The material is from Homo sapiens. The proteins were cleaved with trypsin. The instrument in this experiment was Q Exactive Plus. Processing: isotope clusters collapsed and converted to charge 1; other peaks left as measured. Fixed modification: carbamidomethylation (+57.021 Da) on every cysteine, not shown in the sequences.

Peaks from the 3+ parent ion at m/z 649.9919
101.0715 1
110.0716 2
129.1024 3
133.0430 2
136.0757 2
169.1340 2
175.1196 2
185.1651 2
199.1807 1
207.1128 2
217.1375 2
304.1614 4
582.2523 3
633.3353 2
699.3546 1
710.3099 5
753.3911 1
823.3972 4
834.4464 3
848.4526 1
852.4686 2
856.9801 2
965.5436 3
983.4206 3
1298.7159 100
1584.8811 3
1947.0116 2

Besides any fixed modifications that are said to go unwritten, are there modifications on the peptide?
No, none to report.

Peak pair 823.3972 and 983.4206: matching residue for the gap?
Observed 160.0234, residue mass 160.0306, matched to cysteine (C) with carbamidomethylation.

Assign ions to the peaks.
y1 +R 175.1196, y2 +E 304.1614, y4 +YD 582.2523, y5 +Q 710.3099, y6 +L 823.3972, y7 +C 983.4206, b8 753.3911, b10 +VL 965.5436, b9-H2O 834.4464, a2 185.1651, Imm-Q 101.0715, Imm-H 110.0716, Imm-C(cam) 133.0430, Imm-Y 136.0757

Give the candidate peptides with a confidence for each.
VLTGHTGSVLCLQYDER (confident, 99%)

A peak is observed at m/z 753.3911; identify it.
The annotation at m/z 753.3911 is b8, which stands for the first 8 residues (VLTGHTGS), charge 1+.

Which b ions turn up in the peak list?
b8 and b10.